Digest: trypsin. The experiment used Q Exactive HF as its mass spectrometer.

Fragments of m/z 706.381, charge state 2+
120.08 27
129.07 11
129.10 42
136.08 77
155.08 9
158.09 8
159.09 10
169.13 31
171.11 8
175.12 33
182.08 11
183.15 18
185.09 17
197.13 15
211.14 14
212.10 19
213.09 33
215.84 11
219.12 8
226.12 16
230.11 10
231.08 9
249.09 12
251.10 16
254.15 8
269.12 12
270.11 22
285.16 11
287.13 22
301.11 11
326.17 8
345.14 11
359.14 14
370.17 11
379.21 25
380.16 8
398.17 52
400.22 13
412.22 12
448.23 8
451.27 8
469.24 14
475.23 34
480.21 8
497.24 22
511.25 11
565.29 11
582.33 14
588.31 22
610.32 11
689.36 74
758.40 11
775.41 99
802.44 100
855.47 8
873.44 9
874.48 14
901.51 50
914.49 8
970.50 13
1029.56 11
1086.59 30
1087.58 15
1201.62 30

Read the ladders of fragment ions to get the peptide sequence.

In neutral form, the 2+ precursor at m/z 706.381 has a mass of 1410.747 Da.

Stepping through the y ions from the C-terminus, beginning from water plus a proton (19.018):
y1 175.12: +156.10 = R
y 475.23: +300.11 = perhaps H + Y, or N + W (order unknown)
y 588.31: +113.08 = L/I
y 689.36: +101.05 = T
y 802.44: +113.08 = L/I
y 901.51: +99.07 = V
y 1029.56: +128.05 = Q
y 1086.59: +57.03 = G
y 1201.62: +115.03 = D
Step from the last y ion to MH+: 210.13 = perhaps L/I + P (order unknown)

b ions: N-terminus first, starting mass one proton (1.007):
b2 211.14: +210.13 = perhaps L/I + P (order unknown)
b3 326.17: +115.03 = D
b5 511.25: +185.08 = perhaps A + N, or G + Q (order unknown)
b6 610.32: +99.07 = V

Together the steps give [210.13]DGQVLTL[300.11]R, with each open stretch written as its mass. L stands for leucine or isoleucine, which have the same mass.

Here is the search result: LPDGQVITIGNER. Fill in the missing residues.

The gap of 210.13 is LP, calculated 210.137.
The gap of 300.11 is GNE, calculated 300.107.
Its calculated mass is 1410.747 Da, and the precursor gives 1410.747.

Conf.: almost certain, 99%
Fragment assignments:
m/z 158.09: y(1)-NH3
m/z 175.12: y(1)
m/z 183.15: a(2)
m/z 211.14: b(2)
m/z 270.11: int PDG
m/z 285.16: int GQV
m/z 287.13: y(2)-NH3
m/z 301.11: int DGQ
m/z 326.17: b(3)
m/z 398.17: int PDGQ
m/z 475.23: y(4)
m/z 497.24: int PDGQV
m/z 511.25: b(5)
m/z 582.33: a(6)
m/z 588.31: y(5)
m/z 610.32: b(6)
m/z 689.36: y(6)
m/z 802.44: y(7)
m/z 901.51: y(8)
m/z 1029.56: y(9)
m/z 1086.59: y(10)
m/z 1201.62: y(11)